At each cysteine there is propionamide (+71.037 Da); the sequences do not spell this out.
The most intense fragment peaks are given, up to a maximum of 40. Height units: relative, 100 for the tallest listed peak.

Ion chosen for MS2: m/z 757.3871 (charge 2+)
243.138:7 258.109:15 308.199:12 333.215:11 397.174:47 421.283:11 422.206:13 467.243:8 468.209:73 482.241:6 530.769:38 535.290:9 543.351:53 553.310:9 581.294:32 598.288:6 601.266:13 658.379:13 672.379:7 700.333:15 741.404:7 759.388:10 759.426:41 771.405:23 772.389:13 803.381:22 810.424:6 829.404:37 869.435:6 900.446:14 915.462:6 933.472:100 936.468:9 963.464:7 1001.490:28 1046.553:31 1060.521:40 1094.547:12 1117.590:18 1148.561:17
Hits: {"(pyro)-EVGEAICTDPLVSK": "75%"}
What each peak is:
243.138 7 ?
258.109 15 int. GEA
308.199 12 ?
333.215 11 y3
397.174 47 b4
421.283 11 ?
422.206 13 ?
467.243 8 y8++
468.209 73 b5
482.241 6 ?
530.769 38 ?
535.290 9 ?
543.351 53 y5
553.310 9 ?
581.294 32 b6
598.288 6 ?
601.266 13 ?
658.379 13 y6
672.379 7 ?
700.333 15 ?
741.404 7 ?
759.388 10 ?
759.426 41 y7
771.405 23 ?
772.389 13 ?
803.381 22 ?
810.424 6 ?
829.404 37 ?
869.435 6 ?
900.446 14 ?
915.462 6 y8-H2O
933.472 100 y8
936.468 9 ?
963.464 7 ?
1001.490 28 ?
1046.553 31 y9
1060.521 40 ?
1094.547 12 ?
1117.590 18 y10
1148.561 17 ?

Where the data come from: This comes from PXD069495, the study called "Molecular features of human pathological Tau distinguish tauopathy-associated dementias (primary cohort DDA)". The biological material was derived from Homo sapiens. Experimental condition: material: cerebral cortex; clinical group: chronic traumatic encephalopathy; extract: sarkosyl-insoluble fraction. Proteins were subjected to digestion with trypsin. These spectra were measured on timsTOF Pro.